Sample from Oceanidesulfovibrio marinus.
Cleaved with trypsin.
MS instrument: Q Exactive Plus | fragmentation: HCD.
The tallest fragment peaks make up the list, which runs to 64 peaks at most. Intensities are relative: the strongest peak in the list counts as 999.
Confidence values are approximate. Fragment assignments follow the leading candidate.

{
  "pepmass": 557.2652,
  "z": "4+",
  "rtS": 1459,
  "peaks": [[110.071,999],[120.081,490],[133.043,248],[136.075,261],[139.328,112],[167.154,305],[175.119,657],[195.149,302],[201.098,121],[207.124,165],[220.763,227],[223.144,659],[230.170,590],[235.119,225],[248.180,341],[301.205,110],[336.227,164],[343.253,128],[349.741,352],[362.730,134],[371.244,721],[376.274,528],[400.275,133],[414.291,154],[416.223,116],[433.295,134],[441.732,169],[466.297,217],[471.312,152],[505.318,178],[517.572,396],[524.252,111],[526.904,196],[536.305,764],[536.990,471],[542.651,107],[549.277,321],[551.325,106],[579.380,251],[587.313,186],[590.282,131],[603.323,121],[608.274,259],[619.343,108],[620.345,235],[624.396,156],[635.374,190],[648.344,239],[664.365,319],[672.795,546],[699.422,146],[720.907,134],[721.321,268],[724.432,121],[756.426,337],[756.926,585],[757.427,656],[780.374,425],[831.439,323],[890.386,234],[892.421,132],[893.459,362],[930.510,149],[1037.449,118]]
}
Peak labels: 110.071 = H immonium; 133.043 = C(cam) immonium; 175.119 = y1; 230.170 = whole tag; 400.275 = b2; 441.732 = y7²⁺; 471.312 = b3; 526.904 = b12³⁺; 549.277 = y4; 590.282 = y10-H2O²⁺; 608.274 = b9²⁺; 648.344 = y5; 672.795 = b10²⁺; 721.321 = b11²⁺; 892.421 = b6
Rank 1: [TMT6plex]-GLATC[Carbamidomethyl]C[Carbamidomethyl]HGEEPHVVGW[Dioxidation]R (confidence 85%); alternatively anything else (confidence 15%)
Mods: a TMT 6/10/11-plex tag on the N-terminus, carbamidomethylation on C5, carbamidomethylation on C6 and dioxidation on W16; Chemical formula: C91[13C]4H145N28[15N]O29S2; Share of listed intensity explained: 28%; Bonds covered: 9 of 16; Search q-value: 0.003; Observed mass: 2225.032 Da